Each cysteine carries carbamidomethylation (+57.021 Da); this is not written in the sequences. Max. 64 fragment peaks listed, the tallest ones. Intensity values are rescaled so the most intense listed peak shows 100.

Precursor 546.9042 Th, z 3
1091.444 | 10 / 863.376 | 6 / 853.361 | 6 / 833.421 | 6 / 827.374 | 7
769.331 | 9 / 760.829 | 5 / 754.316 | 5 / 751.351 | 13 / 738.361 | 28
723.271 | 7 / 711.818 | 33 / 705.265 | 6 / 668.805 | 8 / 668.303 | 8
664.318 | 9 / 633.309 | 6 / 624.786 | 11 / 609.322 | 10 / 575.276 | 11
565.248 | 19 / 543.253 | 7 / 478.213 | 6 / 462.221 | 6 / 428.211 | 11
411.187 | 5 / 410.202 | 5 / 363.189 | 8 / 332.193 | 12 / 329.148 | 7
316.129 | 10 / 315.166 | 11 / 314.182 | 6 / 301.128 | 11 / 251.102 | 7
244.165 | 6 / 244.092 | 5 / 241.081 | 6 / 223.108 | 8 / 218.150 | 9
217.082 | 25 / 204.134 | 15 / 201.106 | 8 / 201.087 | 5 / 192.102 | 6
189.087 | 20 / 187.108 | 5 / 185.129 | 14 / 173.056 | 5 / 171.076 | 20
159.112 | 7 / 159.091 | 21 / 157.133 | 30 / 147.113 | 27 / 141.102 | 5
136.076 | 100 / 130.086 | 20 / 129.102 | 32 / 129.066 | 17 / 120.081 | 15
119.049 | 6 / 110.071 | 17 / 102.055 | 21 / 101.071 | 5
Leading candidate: TDSSYFYRGDDQGK
Confidence: 0.99
Modified residues: none; Calculated mass: 1637.6958 Da; Mass error: -3.1 ppm; Protein: Protein PRR14L (PRR14L, Q5THK1); Measured neutral mass: 1637.691 Da; Stretches of unproven order: F6-D11
Interpreted peaks: 147.113 = y1 +K; 204.134 = y2 +G; 332.193 = y3 +Q; 543.253 = y9(2+); 624.786 = y10(2+) +Y; 668.303 = y11(2+) +S; 711.818 = y12(2+) +S; 769.331 = y13(2+) +D; 217.082 = b2 +TD; 129.102 = y1-H2O; 130.086 = y1-NH3; 187.108 = y2-NH3; 314.182 = y3-H2O; 315.166 = y3-NH3; 189.087 = a2; 173.056 = GD internal; 223.108 = SY-CO internal; 244.092 = DQ internal; 251.102 = SY internal; 101.071 = Imm-Q; 120.081 = Imm-F; 136.076 = Imm-Y; 668.805 = y11(2+)+i

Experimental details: The analysed material came from Homo sapiens. Recorded for this sample: method: Q Exactive, LC-MS/MS. Proteolytic enzyme: trypsin. MS2 fragmentation method: HCD.